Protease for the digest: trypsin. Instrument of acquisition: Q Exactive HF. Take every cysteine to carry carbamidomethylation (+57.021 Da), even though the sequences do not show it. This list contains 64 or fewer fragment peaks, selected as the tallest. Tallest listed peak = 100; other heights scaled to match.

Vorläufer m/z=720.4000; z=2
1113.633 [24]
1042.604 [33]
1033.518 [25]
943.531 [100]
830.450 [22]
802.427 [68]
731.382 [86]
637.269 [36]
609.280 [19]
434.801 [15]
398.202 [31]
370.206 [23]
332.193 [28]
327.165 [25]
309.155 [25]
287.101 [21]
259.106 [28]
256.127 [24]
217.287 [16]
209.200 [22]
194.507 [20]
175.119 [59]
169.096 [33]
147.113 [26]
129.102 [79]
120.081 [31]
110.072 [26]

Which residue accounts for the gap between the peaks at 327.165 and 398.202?
Spacing 71.037 -> alanine (A), residue mass 71.037.

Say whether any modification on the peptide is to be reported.
Modifications to report: none.

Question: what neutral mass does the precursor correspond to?
Result 1438.785 Da; calc: (m/z − 1.00728) × 2.

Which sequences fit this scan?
{"PASAAVLVPLCSVR": "99%"}

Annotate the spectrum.
b2 (169.096) | y1 (175.119) | b3 (256.127) | b4-H2O (309.155) | b4 (327.165) | a5 (370.206) | b5 (398.202) | y6 (731.382) | y7 (830.450) | y8 (943.531) | y9 (1042.604) | y10 (1113.633)